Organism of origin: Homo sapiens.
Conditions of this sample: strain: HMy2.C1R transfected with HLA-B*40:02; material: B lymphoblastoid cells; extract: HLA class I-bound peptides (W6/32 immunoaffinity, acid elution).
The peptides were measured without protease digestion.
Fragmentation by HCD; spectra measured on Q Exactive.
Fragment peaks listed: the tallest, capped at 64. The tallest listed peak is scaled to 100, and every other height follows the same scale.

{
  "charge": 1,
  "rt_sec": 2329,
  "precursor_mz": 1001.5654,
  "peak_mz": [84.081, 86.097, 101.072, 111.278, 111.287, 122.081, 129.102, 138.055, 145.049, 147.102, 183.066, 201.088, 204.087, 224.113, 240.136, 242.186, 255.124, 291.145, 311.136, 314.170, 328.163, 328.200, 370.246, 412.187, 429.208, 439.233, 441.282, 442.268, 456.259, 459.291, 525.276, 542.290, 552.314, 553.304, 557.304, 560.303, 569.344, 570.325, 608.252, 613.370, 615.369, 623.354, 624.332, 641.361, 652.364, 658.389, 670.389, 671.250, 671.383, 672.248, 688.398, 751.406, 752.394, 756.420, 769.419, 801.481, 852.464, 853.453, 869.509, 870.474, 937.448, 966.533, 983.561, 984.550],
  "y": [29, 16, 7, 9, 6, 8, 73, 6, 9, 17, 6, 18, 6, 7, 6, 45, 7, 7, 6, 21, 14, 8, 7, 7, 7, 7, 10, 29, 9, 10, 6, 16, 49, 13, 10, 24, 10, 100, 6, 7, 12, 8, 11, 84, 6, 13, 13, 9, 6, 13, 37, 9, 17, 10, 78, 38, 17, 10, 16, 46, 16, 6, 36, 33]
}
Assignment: AELKQAQTL
Posterior probability: 0.99
Mods: none; Chemical formula: C43H76N12O15; Mass error: +2.8 ppm; Cleavages seen: 7 of 8; Protein match: COMM domain-containing protein 4 (COMMD4, Q9H0A8); Neutral mass: 1000.558 Da; Order taken from the database: A1-E2
Marked peaks: 570.325 is b(5) | 641.361 is b(6) | 769.419 is b(7) | 552.314 is b(5)-H2O | 870.474 is b(8) | 242.186 is int LK | 801.481 is y(7) | 688.398 is y(6) | 84.081 is Imm-K-NH3 | 442.268 is b(4) | 560.303 is y(5) | 314.170 is b(3) | 201.088 is b(2) | 752.394 is b(7)-NH3 | 852.464 is b(8)-H2O | 86.097 is Imm-L/I | 542.290 is y(5)-H2O | 328.163 is int QAQ | 670.389 is y(6)-H2O | 624.332 is b(6)-NH3 | 441.282 is int LKQA | 751.406 is b(7)-H2O | 456.259 is int KQAQ | 328.200 is int KQA | 623.354 is b(6)-H2O | 429.208 is int QAQT | 101.072 is Imm-Q | 613.370 is a(6) | 370.246 is int LKQ